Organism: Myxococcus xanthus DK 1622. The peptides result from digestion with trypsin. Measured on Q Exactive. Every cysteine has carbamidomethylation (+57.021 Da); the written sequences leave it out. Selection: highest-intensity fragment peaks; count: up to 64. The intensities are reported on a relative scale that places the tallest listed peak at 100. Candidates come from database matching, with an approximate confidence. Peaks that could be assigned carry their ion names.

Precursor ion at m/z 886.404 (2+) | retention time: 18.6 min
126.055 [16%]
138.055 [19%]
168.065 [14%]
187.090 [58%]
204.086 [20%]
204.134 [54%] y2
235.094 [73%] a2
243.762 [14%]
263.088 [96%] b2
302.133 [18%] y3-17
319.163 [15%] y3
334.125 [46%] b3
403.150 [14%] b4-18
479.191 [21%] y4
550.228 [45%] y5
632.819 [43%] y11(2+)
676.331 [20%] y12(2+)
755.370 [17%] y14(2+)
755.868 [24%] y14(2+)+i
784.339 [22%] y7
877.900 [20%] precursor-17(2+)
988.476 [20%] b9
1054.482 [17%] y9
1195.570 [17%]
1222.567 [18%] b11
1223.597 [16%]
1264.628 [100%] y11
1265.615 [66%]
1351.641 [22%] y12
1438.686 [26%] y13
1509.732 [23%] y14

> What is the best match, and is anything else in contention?
1. MMASSPINRPHACDGK (99%)